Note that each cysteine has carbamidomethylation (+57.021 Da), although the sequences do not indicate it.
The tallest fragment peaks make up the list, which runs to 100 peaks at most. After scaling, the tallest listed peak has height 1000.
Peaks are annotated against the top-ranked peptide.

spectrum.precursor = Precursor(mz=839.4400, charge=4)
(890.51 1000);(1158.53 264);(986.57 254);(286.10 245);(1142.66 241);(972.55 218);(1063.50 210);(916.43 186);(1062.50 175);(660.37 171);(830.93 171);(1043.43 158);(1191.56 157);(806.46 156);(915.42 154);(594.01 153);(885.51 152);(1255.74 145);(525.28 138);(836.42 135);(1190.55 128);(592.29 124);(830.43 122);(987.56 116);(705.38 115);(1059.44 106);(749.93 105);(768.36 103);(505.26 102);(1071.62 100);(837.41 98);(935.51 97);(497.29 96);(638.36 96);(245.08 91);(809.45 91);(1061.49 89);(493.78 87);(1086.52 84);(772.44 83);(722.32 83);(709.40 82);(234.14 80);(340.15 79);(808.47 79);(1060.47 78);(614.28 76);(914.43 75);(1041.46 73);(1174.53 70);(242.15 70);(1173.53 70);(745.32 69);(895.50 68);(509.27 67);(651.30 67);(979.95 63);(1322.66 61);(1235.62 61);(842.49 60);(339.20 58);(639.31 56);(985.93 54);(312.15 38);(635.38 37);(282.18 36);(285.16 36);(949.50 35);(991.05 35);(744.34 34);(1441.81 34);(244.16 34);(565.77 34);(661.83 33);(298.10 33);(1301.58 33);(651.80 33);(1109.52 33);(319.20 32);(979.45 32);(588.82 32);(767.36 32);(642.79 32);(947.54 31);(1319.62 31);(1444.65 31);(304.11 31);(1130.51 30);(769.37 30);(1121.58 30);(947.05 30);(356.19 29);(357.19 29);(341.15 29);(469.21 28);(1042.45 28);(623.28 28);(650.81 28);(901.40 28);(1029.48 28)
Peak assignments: 660.37 is y6, 885.51 is y8, 972.55 is y9, 1071.62 is y10, 1142.66 is y11, 1255.74 is y12, 1441.81 is y13, 749.93 is y14^2+, 806.46 is y15^2+, 890.51 is y17^2+, 594.01 is y17^3+, 947.05 is y18^2+, 901.40 is b8, 1158.53 is b11, 623.28 is b12^2+, 1041.46 is b10-H2O, 1042.45 is b10-NH3, 614.28 is b12-H2O^2+, 722.32 is b14-H2O^2+, 242.15 is int. ALG, 282.18 is int. IPA, 286.10 is int. SES-H2O, 304.11 is int. SES, 339.20 is int. PALG, 357.19 is int. LGW, 525.28 is int. PALGW
Rank 1: GSNMFNHLSAVSESIPALGWIAVSPKPGPYVK picked at isotope +1
Estimated confidence: good, 90%
Also possible: nothing close
Mods: none; Molecular formula: C154H237N39O43S; Matched intensity: 40%; Cleavages seen: 14 of 31; Organism: Homo sapiens; Measured neutral mass: 3353.731 Da (M+1 peak); Order taken from the database: G1-L8, S9-V11, E13-S14, P16-A17, P25-K26, P27-K32

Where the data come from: The sample analysed here came from Homo sapiens. Experimental condition: material: glioblastoma cell line cells. These are HCD spectra.